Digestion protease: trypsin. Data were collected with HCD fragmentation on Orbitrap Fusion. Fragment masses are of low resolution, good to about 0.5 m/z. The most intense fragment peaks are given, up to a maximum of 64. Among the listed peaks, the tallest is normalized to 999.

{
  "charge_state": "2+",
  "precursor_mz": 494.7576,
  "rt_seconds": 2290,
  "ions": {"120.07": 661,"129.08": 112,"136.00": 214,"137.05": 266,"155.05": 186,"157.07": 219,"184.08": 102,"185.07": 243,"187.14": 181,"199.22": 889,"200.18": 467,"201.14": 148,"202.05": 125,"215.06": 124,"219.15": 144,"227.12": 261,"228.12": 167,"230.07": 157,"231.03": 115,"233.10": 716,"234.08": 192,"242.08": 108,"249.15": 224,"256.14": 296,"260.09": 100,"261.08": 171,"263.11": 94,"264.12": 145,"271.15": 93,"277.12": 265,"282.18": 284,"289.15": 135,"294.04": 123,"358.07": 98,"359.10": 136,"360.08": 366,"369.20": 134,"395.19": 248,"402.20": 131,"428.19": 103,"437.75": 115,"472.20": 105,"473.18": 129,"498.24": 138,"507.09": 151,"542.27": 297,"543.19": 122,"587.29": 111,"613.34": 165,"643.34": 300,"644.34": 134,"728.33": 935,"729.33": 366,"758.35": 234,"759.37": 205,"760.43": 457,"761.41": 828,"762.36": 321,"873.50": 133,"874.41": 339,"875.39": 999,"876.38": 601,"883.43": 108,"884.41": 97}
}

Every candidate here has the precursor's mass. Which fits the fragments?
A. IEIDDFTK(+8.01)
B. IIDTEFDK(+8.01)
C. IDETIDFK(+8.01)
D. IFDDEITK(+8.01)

D, IFDDEITK(+8.01). How many b and y ions match? 5 for A, 5 for B, 5 for C and 9 for D.

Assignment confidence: high, 99%
Ion assignments: 155.05 [y1], 256.14 [y2], 369.20 [y3], 498.24 [y4], 613.34 [y5], 728.33 [y6], 875.39 [y7], 261.08 [b2], 137.05 [y1-H2O], 358.07 [b3-H2O], 473.18 [b4-H2O], 233.10 [a2], 120.07 [immonium F], 729.33 [y6 iso1], 876.38 [y7 iso1]